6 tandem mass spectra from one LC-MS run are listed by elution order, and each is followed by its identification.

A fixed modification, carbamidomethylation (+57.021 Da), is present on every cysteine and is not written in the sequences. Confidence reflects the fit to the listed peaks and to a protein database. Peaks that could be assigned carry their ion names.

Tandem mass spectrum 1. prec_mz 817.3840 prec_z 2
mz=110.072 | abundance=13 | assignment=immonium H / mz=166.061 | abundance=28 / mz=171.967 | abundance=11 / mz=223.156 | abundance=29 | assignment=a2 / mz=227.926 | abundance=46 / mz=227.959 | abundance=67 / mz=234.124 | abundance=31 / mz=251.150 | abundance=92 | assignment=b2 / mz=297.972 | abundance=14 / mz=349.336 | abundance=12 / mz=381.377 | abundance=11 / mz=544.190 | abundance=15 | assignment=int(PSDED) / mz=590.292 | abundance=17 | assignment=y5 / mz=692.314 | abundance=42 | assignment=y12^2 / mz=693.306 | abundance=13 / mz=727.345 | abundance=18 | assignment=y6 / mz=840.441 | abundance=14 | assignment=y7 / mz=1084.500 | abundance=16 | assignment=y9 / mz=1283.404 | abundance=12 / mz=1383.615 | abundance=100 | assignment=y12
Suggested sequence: LHPSDEDIHTANER
Reliability: strong, 90%
Measured neutral mass: 1632.753 Da

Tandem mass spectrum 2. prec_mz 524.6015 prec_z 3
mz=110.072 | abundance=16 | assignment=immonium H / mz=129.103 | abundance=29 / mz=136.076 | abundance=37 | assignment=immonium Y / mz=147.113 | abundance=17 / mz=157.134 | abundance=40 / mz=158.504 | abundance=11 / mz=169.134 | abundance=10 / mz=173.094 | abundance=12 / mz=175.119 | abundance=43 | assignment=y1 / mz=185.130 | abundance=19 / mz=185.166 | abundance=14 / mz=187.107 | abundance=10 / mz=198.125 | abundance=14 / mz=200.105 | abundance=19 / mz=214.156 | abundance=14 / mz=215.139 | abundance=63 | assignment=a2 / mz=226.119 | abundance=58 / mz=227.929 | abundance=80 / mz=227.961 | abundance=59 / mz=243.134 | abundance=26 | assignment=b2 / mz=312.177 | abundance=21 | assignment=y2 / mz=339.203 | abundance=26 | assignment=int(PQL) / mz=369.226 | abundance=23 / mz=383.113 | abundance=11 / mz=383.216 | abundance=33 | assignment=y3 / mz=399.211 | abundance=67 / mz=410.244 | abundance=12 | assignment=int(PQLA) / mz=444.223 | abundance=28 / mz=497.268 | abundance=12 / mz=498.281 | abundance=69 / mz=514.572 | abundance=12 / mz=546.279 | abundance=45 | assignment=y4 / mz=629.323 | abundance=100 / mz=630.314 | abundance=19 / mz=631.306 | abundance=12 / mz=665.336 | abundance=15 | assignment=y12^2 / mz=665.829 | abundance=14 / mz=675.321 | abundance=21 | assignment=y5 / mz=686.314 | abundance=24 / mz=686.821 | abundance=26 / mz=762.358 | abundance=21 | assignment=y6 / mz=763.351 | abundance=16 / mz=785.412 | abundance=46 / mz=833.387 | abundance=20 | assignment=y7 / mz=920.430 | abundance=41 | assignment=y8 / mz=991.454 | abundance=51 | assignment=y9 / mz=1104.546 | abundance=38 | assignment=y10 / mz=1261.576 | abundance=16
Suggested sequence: LEPQLASASEYAHR
Reliability: very strong, 99%
Measured neutral mass: 1570.783 Da

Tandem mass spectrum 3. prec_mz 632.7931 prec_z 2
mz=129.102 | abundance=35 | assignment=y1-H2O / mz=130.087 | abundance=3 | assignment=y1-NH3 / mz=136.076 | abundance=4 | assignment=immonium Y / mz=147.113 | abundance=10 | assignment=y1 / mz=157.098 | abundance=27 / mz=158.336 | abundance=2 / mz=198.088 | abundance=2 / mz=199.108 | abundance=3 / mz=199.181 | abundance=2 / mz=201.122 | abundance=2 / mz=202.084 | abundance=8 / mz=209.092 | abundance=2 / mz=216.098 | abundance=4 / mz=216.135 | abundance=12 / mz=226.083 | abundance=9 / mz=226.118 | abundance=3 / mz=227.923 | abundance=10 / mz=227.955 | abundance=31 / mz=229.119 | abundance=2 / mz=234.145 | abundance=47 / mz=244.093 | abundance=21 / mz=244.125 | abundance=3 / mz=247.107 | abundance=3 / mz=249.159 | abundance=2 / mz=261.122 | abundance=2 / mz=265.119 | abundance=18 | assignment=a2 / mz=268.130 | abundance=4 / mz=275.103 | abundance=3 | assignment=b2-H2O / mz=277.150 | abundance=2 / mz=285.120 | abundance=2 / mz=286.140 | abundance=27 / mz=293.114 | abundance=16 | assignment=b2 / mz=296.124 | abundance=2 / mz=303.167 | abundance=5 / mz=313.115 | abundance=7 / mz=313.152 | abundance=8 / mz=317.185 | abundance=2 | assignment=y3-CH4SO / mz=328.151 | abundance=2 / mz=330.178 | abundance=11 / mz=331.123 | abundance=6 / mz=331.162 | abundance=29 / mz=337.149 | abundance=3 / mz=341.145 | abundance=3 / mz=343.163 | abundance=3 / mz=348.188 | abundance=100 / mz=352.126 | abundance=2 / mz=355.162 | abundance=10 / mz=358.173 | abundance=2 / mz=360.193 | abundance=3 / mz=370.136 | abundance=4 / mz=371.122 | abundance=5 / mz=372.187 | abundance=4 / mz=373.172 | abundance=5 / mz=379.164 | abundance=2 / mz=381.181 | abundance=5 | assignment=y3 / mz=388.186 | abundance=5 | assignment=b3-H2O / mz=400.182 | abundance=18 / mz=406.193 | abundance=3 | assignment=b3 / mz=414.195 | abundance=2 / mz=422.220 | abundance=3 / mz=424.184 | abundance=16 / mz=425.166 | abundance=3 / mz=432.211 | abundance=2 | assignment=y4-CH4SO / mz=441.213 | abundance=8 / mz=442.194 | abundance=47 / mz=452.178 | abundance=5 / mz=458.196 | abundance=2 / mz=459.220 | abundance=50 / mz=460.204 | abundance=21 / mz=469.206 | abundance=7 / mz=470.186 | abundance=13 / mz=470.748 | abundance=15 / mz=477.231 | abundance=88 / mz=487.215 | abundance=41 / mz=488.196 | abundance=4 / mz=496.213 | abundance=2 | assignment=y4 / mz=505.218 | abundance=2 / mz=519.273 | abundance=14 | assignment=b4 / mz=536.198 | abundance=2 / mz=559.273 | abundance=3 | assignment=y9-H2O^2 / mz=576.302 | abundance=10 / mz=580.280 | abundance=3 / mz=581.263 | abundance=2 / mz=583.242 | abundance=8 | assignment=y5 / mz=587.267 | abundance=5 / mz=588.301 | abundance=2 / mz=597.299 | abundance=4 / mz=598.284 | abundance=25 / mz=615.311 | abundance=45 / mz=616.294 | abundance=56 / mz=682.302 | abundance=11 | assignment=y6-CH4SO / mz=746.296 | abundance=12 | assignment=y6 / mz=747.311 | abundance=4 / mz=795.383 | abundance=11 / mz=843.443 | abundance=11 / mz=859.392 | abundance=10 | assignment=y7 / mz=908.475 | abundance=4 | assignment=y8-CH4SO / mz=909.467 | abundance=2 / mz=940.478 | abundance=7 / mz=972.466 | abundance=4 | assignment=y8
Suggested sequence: EYILYSDSM[Oxidation]K
Reliability: strong, 90%
Measured neutral mass: 1263.572 Da

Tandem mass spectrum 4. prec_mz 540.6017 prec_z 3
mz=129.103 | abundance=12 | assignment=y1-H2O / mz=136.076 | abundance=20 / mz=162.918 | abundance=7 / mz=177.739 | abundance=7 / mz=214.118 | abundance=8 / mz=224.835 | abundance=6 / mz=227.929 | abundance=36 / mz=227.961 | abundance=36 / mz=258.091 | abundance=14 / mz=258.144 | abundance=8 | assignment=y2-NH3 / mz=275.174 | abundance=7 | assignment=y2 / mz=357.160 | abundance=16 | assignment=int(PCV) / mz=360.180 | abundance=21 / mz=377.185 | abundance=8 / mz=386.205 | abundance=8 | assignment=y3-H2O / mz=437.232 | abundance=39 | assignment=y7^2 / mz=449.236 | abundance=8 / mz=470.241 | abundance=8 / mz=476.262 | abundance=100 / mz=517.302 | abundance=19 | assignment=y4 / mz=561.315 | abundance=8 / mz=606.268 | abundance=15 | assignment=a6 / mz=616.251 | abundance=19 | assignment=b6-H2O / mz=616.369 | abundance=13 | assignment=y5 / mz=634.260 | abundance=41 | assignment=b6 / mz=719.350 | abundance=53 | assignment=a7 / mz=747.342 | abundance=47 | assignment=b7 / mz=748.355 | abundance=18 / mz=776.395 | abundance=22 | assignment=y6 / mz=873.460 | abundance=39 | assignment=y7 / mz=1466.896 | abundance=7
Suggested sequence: MDRGSSLPCVLEQK
Reliability: strong, 90%
Measured neutral mass: 1618.783 Da

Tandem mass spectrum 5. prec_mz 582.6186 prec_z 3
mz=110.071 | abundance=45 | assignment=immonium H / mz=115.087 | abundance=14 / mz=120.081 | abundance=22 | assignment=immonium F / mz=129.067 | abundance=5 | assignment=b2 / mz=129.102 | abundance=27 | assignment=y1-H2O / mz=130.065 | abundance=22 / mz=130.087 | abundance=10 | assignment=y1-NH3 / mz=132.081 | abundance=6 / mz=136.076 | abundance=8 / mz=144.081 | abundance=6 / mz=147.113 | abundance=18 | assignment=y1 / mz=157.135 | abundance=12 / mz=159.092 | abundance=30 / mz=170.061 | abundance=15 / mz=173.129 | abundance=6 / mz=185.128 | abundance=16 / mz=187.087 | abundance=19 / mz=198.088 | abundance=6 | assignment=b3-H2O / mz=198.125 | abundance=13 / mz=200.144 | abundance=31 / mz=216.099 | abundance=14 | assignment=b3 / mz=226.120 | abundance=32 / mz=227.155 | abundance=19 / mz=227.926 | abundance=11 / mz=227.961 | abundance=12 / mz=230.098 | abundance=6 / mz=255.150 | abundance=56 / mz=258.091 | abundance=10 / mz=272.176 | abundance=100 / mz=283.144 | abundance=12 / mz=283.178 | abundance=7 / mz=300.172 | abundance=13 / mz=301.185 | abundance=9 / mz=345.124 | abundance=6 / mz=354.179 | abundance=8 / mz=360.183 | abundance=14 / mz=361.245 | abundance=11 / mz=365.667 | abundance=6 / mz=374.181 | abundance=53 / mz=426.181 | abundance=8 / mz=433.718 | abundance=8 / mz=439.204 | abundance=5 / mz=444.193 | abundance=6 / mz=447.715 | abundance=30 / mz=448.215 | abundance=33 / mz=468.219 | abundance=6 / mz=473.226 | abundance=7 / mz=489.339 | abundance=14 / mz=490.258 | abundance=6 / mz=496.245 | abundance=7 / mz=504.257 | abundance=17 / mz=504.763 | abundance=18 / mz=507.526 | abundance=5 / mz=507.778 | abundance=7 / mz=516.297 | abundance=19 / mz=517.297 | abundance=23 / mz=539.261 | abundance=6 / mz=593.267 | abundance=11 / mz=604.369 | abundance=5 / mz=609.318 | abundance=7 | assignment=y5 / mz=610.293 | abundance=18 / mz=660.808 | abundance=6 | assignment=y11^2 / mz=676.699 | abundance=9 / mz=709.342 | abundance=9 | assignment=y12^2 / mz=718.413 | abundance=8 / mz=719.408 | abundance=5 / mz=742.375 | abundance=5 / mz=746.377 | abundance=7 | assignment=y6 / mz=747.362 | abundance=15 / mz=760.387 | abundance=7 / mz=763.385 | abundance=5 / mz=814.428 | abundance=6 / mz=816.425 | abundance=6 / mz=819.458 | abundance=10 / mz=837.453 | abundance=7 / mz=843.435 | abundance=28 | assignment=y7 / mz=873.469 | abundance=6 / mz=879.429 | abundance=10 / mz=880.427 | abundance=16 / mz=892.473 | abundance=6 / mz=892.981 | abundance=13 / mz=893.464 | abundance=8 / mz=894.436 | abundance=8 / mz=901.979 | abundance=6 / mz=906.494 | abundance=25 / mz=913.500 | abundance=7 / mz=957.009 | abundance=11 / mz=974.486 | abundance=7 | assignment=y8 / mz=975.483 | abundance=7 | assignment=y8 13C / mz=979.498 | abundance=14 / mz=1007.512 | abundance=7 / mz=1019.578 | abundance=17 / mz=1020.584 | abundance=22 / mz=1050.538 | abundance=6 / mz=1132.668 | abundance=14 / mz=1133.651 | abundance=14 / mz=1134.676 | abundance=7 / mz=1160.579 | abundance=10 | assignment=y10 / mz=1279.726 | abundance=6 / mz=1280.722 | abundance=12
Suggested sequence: AGSLPCSVMPHDLSFK
Reliability: strong, 90%
Measured neutral mass: 1744.834 Da

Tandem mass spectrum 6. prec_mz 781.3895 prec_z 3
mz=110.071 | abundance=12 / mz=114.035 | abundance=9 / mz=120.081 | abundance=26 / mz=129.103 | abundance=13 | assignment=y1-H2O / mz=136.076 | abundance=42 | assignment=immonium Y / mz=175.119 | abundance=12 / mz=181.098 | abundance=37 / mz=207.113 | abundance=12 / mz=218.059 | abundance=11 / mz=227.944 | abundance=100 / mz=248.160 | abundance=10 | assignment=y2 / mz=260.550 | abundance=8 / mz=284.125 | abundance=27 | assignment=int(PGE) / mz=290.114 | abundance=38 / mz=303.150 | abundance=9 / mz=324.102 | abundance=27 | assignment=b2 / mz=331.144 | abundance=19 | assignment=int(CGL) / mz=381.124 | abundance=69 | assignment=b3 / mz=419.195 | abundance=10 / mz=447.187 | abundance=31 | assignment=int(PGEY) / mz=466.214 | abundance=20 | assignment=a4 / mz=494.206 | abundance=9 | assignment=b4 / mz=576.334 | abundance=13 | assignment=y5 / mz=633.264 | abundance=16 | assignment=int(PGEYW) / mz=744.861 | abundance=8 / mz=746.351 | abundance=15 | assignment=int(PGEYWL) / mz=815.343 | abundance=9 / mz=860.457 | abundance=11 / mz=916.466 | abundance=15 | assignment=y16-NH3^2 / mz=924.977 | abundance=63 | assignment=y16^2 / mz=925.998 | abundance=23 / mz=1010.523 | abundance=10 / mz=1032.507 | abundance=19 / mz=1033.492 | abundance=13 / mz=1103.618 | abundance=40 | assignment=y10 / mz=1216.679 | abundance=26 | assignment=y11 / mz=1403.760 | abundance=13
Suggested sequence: YCGLPGEYWLGNDKISQLTK
Reliability: strong, 90%
Organism: Heterocephalus glaber
Measured neutral mass: 2341.147 Da

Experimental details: The study covers Mus musculus and Heterocephalus glaber. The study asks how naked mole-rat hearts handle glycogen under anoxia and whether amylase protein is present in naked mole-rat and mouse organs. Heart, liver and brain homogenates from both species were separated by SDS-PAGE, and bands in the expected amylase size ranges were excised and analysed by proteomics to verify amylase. Sample details: extract: in-gel tryptic digest. Proteins were cut into peptides with trypsin. Instrument used: Orbitrap Exploris 480. Fragmentation used: HCD.